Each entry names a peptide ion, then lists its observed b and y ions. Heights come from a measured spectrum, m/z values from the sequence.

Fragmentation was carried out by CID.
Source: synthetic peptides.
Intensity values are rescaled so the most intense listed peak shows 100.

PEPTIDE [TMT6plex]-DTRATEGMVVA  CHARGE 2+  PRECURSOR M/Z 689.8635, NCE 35
345.197	13	b1
452.240	11	b6^2
480.751	3	b7^2
546.271	30	b8^2
595.805	100	b9^2
602.346	2	b3
645.340	72	b10^2
673.383	2	b4
903.473	2	b6
960.495	1	b7
1034.530	16	y10
1091.535	7	b8
1190.604	9	b9

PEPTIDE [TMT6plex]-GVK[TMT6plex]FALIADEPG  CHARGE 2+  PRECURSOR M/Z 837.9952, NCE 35
386.260	3	b2
488.199	5	y5
537.857	10	b6^2
594.399	15	b7^2
601.283	5	y6
629.918	36	b8^2
645.369	3	y10^2
687.431	79	b9^2
694.903	5	y11^2
714.367	8	y7
743.518	5	b3
751.953	100	b10^2
785.404	5	y8
800.479	8	b11^2
961.624	3	b5
1074.708	3	b6
1187.792	3	b7
1258.829	3	b8
1373.856	3	b9
1502.898	3	b10

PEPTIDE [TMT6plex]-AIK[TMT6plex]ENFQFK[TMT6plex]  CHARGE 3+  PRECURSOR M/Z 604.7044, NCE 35
188.642	5	y1^2
301.207	33	b1
386.278	41	b3^2
414.291	22	b2
450.800	100	b4^2
507.821	52	b5^2
523.344	97	y2
581.355	17	b6^2
645.385	90	b7^2
651.403	54	y3
699.911	32	y7^2
718.919	24	b8^2
756.453	53	y8^2
771.549	5	b3
798.471	47	y4
900.592	7	b4
912.514	41	y5
1014.635	9	b5
1041.557	16	y6
1161.703	7	b6
1289.762	7	b7
1436.830	2	b8

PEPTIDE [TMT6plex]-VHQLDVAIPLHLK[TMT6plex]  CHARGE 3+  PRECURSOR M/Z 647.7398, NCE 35
297.682	4	b3^2
313.713	20	y3^2
329.239	3	b1
370.255	2	y4^2
376.276	23	y1
411.737	14	b5^2
418.781	51	y5^2
461.271	42	b6^2
466.298	3	b2
475.323	10	y6^2
489.360	24	y2
496.790	97	b7^2
510.842	2	y7^2
553.332	13	b8^2
560.376	20	y8^2
594.356	5	b3
601.858	3	b9^2
617.890	3	y9^2
626.419	100	y3
674.432	2	y10^2
707.440	2	b4
726.930	9	b11^2
738.461	1	y11^2
739.503	6	y4
783.472	14	b12^2
806.990	4	y12^2
822.467	9	b5
836.556	48	y5
921.536	2	b6
949.640	2	y6
992.573	8	b7
1020.677	2	y7
1105.657	29	b8
1315.794	2	b10

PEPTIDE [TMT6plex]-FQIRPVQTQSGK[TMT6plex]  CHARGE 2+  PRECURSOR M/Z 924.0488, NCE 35
376.276	24	y1
377.239	13	b1
433.297	23	y2
505.297	23	b2
520.329	21	y3
537.311	1	y8^2
600.359	1	b8^2
615.362	7	y9^2
618.381	23	b3
648.388	12	y4
664.388	2	b9^2
671.904	8	y10^2
707.904	6	b10^2
736.415	23	b11^2
749.435	26	y5
774.482	47	b4
871.535	18	b5
877.494	47	y6
970.604	17	b6
976.562	6	y7
1073.615	100	y8
1098.662	15	b7
1199.710	15	b8
1229.716	17	y9
1327.768	18	b9
1342.800	8	y10
1414.800	8	b10
1470.859	14	y11
1471.822	17	b11

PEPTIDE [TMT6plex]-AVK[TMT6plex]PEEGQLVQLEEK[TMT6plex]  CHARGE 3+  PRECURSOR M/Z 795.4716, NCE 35
301.207	8	b1
317.684	6	y3^2
376.276	32	y1
379.270	9	b3^2
400.276	5	b2
427.797	3	b4^2
438.255	1	y5^2
487.790	4	y6^2
492.318	21	b5^2
505.318	24	y2
544.332	13	y7^2
556.839	19	b6^2
585.350	6	b7^2
634.361	38	y3
636.872	3	y9^2
649.379	49	b8^2
701.393	5	y10^2
705.922	65	b9^2
747.445	46	y4
755.456	100	b10^2
757.534	18	b3
765.914	8	y11^2
814.441	5	y12^2
819.485	56	b11^2
854.586	5	b4
875.504	60	y5
940.548	26	b13^2
974.572	24	y6
983.629	5	b5
993.070	5	y13^2
1005.070	14	b14^2
1042.604	10	y14^2
1087.656	10	y7
1112.672	14	b6
1169.693	3	b7
1215.715	3	y8
1272.736	6	y9
1297.752	3	b8
1401.779	4	y10
1410.836	3	b9
1509.904	4	b10
1627.874	4	y12

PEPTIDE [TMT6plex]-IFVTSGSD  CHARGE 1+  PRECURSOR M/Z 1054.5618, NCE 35
343.254	31	b1
466.178	3	y5
490.323	83	b2
589.391	100	b3
690.439	71	b4
712.315	5	y7
777.471	47	b5
834.492	44	b6
921.524	74	b7